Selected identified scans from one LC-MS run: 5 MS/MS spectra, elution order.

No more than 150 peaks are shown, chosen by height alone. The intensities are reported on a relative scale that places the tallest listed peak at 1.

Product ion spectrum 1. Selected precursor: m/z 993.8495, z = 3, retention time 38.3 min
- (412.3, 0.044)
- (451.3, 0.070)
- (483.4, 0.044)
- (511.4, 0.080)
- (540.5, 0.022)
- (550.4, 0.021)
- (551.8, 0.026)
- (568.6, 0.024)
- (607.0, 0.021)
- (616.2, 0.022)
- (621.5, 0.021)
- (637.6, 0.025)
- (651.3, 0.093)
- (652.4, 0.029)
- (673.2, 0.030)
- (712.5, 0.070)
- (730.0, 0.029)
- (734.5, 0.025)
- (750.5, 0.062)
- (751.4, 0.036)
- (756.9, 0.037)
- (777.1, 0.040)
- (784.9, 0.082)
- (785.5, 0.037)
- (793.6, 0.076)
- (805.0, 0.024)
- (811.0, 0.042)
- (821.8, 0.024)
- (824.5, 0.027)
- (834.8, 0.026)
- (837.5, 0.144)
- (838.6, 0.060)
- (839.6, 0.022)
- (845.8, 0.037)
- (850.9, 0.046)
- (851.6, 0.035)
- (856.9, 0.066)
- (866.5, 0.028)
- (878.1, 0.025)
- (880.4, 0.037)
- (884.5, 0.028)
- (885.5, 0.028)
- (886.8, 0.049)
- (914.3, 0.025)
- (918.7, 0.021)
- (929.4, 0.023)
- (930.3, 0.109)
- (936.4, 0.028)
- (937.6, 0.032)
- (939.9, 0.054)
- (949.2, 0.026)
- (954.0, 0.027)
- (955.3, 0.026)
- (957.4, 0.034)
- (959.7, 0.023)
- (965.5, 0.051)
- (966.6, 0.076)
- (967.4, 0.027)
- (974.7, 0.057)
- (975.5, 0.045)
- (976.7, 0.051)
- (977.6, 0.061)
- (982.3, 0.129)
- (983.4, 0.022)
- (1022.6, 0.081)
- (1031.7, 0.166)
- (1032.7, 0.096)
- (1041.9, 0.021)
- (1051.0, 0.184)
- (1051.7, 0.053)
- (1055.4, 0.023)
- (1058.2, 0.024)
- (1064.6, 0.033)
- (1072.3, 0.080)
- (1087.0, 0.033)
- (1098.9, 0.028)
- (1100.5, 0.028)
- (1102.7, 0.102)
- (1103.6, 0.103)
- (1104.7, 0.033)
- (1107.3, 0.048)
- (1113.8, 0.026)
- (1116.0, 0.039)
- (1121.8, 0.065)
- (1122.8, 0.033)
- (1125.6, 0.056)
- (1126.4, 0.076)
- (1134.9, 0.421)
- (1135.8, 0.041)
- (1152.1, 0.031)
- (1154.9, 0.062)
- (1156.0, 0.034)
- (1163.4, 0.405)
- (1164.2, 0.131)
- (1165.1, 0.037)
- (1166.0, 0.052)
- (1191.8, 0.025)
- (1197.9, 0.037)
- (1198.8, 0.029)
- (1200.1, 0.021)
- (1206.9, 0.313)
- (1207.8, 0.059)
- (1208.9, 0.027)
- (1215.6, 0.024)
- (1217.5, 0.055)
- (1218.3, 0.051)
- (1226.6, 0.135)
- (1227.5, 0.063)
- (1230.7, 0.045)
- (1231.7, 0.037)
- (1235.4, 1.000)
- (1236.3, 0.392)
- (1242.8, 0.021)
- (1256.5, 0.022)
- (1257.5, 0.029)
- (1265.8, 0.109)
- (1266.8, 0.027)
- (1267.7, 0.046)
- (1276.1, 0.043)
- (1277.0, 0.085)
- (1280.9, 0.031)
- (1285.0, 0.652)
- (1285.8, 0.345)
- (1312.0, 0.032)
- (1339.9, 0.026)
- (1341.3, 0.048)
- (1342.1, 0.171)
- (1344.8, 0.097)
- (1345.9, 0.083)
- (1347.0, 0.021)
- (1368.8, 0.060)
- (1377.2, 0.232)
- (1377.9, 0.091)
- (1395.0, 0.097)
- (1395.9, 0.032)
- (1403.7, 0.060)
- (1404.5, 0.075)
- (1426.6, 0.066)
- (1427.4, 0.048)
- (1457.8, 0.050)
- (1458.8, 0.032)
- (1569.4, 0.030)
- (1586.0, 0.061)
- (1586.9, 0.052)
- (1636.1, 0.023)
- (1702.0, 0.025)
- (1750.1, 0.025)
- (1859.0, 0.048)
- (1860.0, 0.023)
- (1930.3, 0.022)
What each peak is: 451.3 is y3 +FER, 550.4 is y4 +V, 750.5 is y6 +VT, 837.5 is y7 +S, 974.7 is y8 +H, 1031.7 is y9 +G, 1102.7 is y10 +A, 1230.7 is y11 +Q, 1344.8 is y12 +N, 1586.0 is y14 +QL, 1859.0 is y17 +SAD, 930.3 is y17(2+), 1051.0 is y20(2+) +GLA, 1134.9 is y22(2+) +PA, 1163.4 is y23(2+) +G, 1206.9 is y24(2+) +S, 1235.4 is y25(2+) +G, 1285.0 is y26(2+) +V, 1377.2 is y28(2+) +AI, 412.3 is b4, 568.6 is b6 +VG, 712.5 is b8 +SG, 937.6 is b11 +PAG, 1121.8 is b13 +LA, 1395.0 is b16 +SAD, 1636.1 is b18 +QL, 1750.1 is b19 +N, 1072.3 is b23(2+), 637.6 is b7-H2O, 1191.8 is b14-NH3, 1377.9 is b16-NH3, 751.4 is y6 M+1, 838.6 is y7 M+1, 975.5 is y8 M+1, 1032.7 is y9 M+1, 1122.8 is b13 M+1, 1231.7 is y11 M+1, 1345.9 is y12 M+1, 1395.9 is b16 M+1, 1586.9 is y14 M+1, 1860.0 is y17 M+1
Best hit: KVAIVGSGPAGLASADQLNQAGHSVTVFER
Confidence in the match: 99%
Other candidates: none
Calculated mass: 2978.5574 Da; Backbone bonds with an ion: 19 of 29; Measured neutral mass: 2978.527 Da

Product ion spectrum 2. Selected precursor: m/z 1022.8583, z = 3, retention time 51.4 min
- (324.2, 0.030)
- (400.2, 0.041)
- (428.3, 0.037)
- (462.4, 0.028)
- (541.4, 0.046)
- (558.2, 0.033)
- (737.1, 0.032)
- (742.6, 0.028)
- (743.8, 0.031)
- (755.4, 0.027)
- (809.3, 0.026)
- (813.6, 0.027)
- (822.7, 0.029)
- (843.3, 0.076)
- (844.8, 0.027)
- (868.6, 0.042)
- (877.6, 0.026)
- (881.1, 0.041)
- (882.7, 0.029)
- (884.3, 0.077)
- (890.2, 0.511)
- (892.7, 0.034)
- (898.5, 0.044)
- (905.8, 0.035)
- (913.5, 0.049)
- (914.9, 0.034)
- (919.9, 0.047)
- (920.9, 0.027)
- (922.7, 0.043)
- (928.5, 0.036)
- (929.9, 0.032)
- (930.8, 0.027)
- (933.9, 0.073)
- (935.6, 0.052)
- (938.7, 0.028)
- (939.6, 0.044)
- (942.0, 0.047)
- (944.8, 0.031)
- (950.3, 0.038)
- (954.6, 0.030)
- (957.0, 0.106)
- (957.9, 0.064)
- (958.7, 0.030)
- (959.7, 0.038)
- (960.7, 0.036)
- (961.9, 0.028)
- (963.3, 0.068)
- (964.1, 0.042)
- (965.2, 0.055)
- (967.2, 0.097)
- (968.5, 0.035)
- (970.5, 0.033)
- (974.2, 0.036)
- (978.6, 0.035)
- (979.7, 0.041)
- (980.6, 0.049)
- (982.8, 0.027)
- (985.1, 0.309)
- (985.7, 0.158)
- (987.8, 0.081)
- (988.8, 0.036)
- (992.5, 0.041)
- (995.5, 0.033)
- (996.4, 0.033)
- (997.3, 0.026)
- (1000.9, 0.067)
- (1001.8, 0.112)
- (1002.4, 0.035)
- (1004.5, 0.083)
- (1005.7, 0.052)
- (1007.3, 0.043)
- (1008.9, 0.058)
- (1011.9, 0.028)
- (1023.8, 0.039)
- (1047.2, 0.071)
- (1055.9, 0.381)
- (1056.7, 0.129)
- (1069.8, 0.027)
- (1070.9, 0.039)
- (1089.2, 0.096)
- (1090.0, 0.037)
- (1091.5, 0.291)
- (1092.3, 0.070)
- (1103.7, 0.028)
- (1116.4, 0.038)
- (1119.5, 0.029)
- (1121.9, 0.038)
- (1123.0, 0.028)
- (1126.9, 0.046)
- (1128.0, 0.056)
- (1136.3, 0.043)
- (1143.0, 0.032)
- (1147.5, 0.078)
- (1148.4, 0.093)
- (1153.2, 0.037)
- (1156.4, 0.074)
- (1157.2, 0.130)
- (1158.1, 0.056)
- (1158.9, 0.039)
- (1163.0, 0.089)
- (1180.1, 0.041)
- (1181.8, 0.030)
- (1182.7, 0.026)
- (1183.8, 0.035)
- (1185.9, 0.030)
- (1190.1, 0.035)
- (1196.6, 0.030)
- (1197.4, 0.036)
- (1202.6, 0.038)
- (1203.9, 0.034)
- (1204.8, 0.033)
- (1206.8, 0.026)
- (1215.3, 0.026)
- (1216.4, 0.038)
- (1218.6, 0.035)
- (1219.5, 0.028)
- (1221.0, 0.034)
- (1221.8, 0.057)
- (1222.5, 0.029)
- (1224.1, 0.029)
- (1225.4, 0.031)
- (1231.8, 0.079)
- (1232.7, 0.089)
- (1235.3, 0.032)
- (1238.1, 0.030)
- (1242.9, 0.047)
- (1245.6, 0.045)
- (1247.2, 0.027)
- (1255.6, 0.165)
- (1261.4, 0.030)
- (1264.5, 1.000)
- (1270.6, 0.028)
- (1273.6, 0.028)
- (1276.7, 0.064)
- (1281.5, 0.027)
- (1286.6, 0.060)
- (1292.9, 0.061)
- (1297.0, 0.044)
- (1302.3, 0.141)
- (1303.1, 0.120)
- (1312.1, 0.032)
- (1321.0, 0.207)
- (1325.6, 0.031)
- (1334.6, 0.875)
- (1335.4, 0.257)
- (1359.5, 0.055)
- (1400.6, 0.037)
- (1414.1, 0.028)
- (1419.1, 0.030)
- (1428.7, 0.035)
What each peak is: 957.0 is y19(2+), 1055.9 is y21(2+) +PT, 1091.5 is y22(2+) +A, 1334.6 is y26(2+), 890.2 is y26(3+), 985.1 is y29(3+) +PGM, 400.2 is b5
Best hit: GGPGMPEM[+15.9949]LAPTSQIVGMGLGPKVALITDGR
Confidence in the match: 90%
Other candidates: none
Calculated mass: 3065.5712 Da; Backbone bonds with an ion: 5 of 30; Measured neutral mass: 3065.553 Da

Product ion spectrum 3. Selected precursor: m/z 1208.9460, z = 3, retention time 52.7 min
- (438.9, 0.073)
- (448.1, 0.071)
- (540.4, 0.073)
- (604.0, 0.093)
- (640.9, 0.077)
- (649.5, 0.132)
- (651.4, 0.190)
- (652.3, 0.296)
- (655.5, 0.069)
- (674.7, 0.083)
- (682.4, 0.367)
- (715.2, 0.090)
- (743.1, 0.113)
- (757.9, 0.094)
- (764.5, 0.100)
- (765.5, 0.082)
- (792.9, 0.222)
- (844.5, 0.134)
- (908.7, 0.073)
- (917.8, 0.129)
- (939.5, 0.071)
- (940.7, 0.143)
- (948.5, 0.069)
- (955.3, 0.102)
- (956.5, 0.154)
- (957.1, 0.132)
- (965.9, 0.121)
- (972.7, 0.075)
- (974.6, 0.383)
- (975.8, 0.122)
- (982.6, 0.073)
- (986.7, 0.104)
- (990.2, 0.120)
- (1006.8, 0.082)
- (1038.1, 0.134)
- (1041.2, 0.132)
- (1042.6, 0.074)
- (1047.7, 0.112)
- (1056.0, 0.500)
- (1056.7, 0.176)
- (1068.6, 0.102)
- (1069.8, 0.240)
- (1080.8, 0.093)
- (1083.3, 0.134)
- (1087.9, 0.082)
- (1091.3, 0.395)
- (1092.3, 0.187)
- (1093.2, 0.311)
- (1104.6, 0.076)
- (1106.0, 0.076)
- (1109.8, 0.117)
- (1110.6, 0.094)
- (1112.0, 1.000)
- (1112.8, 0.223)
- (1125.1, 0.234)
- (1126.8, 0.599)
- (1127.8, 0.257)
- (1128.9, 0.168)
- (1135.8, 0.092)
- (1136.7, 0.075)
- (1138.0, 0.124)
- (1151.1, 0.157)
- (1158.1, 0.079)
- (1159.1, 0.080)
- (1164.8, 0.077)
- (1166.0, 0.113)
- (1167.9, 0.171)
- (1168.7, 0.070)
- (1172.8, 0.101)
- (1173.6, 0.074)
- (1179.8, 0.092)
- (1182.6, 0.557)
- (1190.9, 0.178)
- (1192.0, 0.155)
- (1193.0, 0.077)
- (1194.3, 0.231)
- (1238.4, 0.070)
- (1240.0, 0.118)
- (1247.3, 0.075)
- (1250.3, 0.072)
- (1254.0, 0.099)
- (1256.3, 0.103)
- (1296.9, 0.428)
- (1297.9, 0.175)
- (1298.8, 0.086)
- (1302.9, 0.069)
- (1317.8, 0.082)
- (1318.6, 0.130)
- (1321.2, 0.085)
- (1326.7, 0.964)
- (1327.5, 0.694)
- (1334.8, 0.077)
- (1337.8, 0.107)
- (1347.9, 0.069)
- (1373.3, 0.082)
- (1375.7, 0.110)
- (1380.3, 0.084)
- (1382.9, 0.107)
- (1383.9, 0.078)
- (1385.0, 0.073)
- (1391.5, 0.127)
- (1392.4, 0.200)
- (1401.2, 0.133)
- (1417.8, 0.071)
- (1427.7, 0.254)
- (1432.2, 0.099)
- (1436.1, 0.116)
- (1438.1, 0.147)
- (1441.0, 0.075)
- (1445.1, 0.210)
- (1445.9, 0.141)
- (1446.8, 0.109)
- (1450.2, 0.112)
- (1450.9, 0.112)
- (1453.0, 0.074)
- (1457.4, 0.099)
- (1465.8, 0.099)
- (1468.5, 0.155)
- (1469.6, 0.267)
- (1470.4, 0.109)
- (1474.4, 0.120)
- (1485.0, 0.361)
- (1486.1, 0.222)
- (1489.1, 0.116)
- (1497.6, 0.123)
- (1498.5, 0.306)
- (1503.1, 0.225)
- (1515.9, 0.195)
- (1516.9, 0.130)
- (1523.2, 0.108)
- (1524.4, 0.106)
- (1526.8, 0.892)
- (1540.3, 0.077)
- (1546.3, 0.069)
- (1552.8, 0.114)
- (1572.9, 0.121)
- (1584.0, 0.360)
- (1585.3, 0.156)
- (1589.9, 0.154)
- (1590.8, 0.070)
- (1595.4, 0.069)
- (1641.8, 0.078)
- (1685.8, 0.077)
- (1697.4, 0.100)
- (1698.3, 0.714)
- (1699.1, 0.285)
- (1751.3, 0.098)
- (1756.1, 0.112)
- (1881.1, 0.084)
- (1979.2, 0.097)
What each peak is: 844.5 is y8, 972.7 is y9 +K, 1069.8 is y10 +P, 1126.8 is y11 +G, 1240.0 is y12 +L, 1296.9 is y13 +G, 1485.0 is y15 +GM, 743.1 is y15(2+), 1584.0 is y16 +V, 1056.0 is y21(2+), 1091.3 is y22(2+) +A, 1326.7 is y26(2+), 1497.6 is y30(2+), 1112.0 is y34(3+), 974.6 is b10, 1515.9 is b15, 1250.3 is b25(2+), 1391.5 is b28(2+) +GPK, 1441.0 is b29(2+) +V, 1697.4 is b34(2+), 1182.6 is b12-H2O, 1427.7 is b14-NH3, 975.8 is b10 M+1, 1127.8 is y11 M+1, 1297.9 is y13 M+1, 1486.1 is y15 M+1, 1516.9 is b15 M+1
Best hit: YEGPKGGPGMPEMLAPTSQIVGMGLGPKVALITDGR
Confidence in the match: 90%
Other candidates: none
Calculated mass: 3623.8514 Da; Backbone bonds with an ion: 15 of 35; Measured neutral mass: 3623.816 Da

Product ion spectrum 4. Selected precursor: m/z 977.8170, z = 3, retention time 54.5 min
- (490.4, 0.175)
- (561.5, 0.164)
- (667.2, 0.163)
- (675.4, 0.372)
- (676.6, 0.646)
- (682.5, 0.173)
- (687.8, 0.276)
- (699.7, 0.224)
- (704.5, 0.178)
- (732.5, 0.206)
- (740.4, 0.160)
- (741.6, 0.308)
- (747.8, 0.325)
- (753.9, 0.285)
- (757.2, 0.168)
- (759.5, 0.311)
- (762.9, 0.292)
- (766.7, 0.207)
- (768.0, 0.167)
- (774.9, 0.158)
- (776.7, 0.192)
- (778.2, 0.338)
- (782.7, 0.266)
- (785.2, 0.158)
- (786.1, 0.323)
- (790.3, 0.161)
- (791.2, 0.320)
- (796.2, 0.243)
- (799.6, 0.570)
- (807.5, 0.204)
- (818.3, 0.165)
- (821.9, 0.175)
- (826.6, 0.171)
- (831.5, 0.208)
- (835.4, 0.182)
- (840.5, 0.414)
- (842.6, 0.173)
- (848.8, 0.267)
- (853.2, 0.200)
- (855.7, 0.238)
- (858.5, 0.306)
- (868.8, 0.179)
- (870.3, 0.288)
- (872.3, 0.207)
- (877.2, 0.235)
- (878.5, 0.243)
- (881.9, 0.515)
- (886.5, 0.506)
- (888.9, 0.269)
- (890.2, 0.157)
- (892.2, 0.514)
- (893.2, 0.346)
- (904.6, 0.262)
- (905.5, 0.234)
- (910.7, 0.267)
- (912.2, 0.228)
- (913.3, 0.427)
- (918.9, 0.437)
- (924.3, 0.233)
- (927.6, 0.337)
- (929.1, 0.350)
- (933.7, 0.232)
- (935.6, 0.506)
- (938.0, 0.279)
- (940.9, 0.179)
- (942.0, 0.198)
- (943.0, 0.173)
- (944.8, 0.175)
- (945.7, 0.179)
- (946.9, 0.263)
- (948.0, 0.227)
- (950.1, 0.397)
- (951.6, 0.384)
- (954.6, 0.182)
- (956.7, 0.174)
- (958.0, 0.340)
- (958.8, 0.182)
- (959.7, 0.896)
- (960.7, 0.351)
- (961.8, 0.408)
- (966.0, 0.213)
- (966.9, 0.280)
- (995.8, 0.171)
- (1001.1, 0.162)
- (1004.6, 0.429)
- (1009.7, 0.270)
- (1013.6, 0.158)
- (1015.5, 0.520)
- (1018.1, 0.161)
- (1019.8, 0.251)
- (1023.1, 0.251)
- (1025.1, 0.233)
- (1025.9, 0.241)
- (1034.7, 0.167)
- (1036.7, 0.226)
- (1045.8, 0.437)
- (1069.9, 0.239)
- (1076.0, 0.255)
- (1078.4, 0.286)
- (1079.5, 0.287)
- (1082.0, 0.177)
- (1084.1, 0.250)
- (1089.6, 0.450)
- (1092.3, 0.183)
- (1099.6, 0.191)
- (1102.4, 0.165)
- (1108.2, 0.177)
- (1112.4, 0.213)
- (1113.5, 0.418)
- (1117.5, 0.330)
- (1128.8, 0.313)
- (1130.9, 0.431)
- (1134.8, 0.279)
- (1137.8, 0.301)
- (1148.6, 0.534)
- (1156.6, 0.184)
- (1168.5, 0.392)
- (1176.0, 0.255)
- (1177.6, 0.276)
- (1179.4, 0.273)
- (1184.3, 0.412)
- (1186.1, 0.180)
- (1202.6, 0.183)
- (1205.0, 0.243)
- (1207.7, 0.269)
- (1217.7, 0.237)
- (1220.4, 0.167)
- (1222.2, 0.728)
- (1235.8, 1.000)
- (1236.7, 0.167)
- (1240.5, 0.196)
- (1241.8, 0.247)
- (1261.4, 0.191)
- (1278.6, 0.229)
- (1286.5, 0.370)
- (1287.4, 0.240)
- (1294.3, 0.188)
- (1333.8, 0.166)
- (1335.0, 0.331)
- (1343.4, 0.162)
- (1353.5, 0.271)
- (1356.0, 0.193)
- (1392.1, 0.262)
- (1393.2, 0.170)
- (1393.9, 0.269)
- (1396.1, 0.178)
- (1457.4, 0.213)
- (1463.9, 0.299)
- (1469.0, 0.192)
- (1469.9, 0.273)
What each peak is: 490.4 is y4, 561.5 is y5 +A, 676.6 is y6 +D, 904.6 is y8 +EV, 1148.6 is y10 +DE, 1235.8 is y11 +S, 1335.0 is y12 +V, 1463.9 is y13 +E, 732.5 is y13(2+), 910.7 is y16(2+) +ENL, 1045.8 is y19(2+) +AKA, 1102.4 is y20(2+) +I, 1137.8 is y21(2+) +A, 842.6 is b8, 1241.8 is b12, 1469.0 is b14 +NL, 799.6 is b15(2+) +E, 950.1 is b18(2+) +VSD, 1128.8 is b21(2+) +EEV, 1286.5 is b24(2+) +DAE, 1236.7 is y11 M+1
Best hit: SNLTLEAIAKAENLEVSDEEVDAELTK
Confidence in the match: 99%
Other candidates: none
Calculated mass: 2930.4608 Da; Backbone bonds with an ion: 15 of 26; Measured neutral mass: 2930.429 Da

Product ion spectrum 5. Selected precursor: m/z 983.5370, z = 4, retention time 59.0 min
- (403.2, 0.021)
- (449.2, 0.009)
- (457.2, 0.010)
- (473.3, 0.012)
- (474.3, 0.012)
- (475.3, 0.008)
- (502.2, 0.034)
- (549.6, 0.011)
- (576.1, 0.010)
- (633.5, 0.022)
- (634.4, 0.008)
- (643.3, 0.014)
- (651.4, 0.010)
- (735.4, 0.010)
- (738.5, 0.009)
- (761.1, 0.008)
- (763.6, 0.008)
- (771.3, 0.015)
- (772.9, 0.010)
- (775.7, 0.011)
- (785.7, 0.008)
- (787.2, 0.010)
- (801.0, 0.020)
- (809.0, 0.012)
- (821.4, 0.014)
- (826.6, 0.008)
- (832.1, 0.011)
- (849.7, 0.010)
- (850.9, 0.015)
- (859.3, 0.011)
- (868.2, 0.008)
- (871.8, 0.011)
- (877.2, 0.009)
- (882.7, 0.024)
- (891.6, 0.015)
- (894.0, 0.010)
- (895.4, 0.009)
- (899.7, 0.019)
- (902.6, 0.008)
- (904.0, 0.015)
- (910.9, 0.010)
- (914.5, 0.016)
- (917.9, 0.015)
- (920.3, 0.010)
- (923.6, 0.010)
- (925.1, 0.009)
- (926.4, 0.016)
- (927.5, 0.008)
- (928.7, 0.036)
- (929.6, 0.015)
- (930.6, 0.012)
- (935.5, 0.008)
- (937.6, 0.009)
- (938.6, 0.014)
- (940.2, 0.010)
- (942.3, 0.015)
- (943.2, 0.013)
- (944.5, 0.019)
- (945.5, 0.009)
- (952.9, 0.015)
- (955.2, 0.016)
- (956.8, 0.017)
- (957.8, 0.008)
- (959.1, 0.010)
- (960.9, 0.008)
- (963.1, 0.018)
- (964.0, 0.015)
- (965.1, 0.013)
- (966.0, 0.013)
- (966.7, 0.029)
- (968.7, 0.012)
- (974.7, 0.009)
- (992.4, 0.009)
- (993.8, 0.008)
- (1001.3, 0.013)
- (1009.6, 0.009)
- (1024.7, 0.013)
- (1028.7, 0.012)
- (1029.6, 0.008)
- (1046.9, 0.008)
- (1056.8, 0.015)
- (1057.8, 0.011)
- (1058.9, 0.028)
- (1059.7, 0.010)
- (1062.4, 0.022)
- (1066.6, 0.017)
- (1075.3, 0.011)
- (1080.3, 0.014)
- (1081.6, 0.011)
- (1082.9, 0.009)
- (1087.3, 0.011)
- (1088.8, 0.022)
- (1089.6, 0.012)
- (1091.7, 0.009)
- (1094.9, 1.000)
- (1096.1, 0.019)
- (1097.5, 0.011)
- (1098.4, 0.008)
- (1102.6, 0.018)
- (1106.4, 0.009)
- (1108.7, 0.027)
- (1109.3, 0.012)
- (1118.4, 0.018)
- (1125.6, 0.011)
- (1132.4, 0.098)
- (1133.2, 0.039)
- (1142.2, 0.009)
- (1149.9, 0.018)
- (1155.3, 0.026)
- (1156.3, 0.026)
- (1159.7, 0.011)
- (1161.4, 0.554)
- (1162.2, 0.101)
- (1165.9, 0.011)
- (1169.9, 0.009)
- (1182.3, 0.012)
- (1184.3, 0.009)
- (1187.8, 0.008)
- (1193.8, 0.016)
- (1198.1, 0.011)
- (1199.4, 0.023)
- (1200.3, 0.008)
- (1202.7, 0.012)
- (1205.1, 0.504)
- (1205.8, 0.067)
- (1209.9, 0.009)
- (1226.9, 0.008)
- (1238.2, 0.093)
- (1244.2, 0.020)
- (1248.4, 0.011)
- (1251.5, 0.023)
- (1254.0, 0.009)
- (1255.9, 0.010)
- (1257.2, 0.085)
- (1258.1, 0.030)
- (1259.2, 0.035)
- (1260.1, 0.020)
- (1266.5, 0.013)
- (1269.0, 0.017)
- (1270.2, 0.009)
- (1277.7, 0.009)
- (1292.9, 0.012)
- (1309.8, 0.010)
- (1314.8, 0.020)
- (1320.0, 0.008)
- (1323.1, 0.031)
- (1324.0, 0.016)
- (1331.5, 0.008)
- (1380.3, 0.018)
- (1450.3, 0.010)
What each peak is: 1058.9 is y19(2+), 1132.4 is y31(3+), 1161.4 is y32(3+) +S, 1205.1 is y33(3+) +M, 1257.2 is y35(3+) +GV
Best hit: YGVMSIPTLLVLKDGEVVETSVGFKPKEALQELVNK
Confidence in the match: 99%
Other candidates: none
Calculated mass: 3930.1428 Da; Backbone bonds with an ion: 5 of 35; Measured neutral mass: 3930.119 Da

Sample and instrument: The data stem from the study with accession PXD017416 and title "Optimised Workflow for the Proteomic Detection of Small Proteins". This one is from Bacillus subtilis subsp. subtilis str. 168. Cells sonicated; optional small-protein enrichment on 8.5 nm pore styrene-divinylbenzene resin; TCEP/iodoacetamide; digestion with trypsin, Lys-C or Arg-C (RapiGest in main experiment); C18 tips; nanoLC C18 20 cm; top20 CID on Orbitrap Elite or top10 HCD on Q Exactive. Sample conditions: strain: 168 trp+; material: cells (intracellular proteins); extract: Arg-C digest; method: LTQ Orbitrap Elite, CID. Protease for the digest: trypsin. Fragmented using CID. MS2 resolution: low (0.5 m/z tolerance).